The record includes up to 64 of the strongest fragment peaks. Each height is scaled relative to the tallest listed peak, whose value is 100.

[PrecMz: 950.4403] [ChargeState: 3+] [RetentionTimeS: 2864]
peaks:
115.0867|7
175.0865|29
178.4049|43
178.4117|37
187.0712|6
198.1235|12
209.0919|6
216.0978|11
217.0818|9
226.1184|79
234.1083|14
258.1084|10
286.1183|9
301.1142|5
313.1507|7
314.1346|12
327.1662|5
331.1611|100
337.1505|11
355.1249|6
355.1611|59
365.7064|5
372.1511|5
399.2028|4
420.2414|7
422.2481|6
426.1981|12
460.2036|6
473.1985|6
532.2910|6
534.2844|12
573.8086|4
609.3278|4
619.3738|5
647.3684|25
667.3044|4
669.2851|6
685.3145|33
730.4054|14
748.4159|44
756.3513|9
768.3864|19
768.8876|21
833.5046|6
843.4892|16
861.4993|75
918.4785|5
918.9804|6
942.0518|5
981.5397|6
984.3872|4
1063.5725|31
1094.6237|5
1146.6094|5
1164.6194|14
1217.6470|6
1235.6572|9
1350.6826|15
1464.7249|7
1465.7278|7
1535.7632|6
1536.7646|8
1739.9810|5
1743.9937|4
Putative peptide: [TMTpro]-DNLTLW[Oxidation]TADNAGEEGGEAPQEPQS (prob. 0.90)
PTMs: a TMTpro tag on the N-terminus and oxidation on W6
Formula: C113[13C]7H182N30[15N]2O48
Monoisotopic mass: 2848.2960 Da
Share of listed intensity explained: 73%
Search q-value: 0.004
Protein match: 14-3-3 protein sigma (SFN, P31947)
Location: 225-248
Neutral mass: 2848.299 Da
Residues whose order the peaks leave open: G12-E17, P19-Q20, Q23-S24
Peaks accounted for:
int AD 187.07
int PQ-CO 198.12
y2-H2O 216.10
y2-NH3 217.08
int PQ 226.12
y2 234.11
int QE 258.11
int ADN 301.11
y3-H2O 313.15
y3-NH3 314.13
y3 331.16
int PQE-H2O 337.15
int PQE 355.16
int ADNA 372.15
b1 420.24
int EAPQ 426.20
y4 460.20
b2 534.28
a3 619.37
b3 647.37
y6-H2O 667.30
y6 685.31
b4-H2O 730.41
b4 748.42
y7 756.35
a5 833.50
b5-H2O 843.49
b5 861.50
b6 1063.57
b7-H2O 1146.61
b7 1164.62
b8-H2O 1217.65
b8 1235.66
b9 1350.68
b10 1464.72
b10 M+1 1465.73
b11 1535.76
b11 M+1 1536.76

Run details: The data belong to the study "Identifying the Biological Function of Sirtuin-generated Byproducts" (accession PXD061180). Biological source: Homo sapiens. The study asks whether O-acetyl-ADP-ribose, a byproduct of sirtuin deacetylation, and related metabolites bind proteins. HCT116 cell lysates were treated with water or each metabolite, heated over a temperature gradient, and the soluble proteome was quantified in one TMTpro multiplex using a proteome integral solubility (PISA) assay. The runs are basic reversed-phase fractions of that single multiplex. The sample: strain: HCT116; material: cell lysate; extract: soluble fraction after 48-58 °C heat gradient; multiplexed treatments: water control, O-acetyl-ADP-ribose, ADP-ribose, nicotinamide, NAD, AMP (1 mM each). Proteolytic enzyme: trypsin. Measured on Orbitrap Fusion Lumos (HCD).